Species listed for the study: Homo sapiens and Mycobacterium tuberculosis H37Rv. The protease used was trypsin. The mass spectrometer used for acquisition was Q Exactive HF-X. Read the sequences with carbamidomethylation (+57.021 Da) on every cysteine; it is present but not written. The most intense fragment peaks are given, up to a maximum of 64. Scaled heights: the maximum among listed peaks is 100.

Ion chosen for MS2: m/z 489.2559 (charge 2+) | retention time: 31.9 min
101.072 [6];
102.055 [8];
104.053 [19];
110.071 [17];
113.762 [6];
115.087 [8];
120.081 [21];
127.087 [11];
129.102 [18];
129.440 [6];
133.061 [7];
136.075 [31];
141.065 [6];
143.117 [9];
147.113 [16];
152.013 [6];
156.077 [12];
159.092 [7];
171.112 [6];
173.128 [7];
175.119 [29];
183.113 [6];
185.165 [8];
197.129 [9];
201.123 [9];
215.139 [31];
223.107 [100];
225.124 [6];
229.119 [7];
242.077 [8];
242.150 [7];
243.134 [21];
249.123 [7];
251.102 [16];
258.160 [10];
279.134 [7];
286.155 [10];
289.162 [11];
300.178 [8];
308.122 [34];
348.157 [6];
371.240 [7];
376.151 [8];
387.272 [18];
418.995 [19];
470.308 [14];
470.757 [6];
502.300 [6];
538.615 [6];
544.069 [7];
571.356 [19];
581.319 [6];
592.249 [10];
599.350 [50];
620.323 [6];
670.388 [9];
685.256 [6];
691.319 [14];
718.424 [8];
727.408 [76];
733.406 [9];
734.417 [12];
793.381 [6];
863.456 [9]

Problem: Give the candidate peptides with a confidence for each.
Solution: SYGAPDVLR
Reliability: 99%
Runners-up: -

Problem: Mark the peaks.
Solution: {"Imm-Y": 136.075, "y1": 175.119, "a2": 223.107, "b2": 251.102, "y5 2+": 300.178, "b3": 308.122, "y3": 387.272, "y4": 502.300, "y5": 599.350, "y6": 670.388, "y7": 727.408}

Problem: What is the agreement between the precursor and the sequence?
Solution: A theoretical m/z of 489.2562 puts the error at -0.6 ppm.